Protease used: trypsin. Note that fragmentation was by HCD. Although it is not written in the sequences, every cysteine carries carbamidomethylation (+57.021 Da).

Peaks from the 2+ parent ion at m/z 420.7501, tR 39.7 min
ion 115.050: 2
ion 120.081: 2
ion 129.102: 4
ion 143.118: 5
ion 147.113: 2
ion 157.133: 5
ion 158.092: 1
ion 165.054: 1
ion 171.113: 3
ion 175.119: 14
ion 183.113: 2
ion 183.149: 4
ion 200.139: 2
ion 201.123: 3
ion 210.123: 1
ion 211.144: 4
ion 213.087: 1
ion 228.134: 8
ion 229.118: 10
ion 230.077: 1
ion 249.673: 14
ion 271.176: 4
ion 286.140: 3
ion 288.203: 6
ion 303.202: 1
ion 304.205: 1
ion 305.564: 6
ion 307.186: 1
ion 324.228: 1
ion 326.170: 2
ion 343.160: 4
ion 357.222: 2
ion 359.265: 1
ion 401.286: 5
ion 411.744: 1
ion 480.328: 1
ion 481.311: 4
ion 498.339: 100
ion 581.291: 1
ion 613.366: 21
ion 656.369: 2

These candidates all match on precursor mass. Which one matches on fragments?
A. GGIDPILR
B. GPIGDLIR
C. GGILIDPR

GGIDPILR, labeled A.

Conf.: firm
Peak assignments: 498.339 [y4], 613.366 [y5], 175.119 [y1], 249.673 [y4^2+], 229.118 [int(ID)], 228.134 [b3], 288.203 [y2], 143.118 [int(GI-CO)], 401.286 [y3], 481.311 [y4-NH3], 211.144 [int(PI)], 183.149 [int(PI-CO)], 343.160 [b4], 271.176 [y2-NH3], 286.140 [int(GID)], 201.123 [int(ID-CO)], 171.113 [int(GI)], 200.139 [a3], 115.050 [b2], 326.170 [int(IDP)], 210.123 [b3-H2O], 307.186 [y5^2+], 324.228 [int(PIL)], 213.087 [int(DP)], 480.328 [y4-H2O], 158.092 [y1-NH3], 411.744 [precursor-H2O^2+]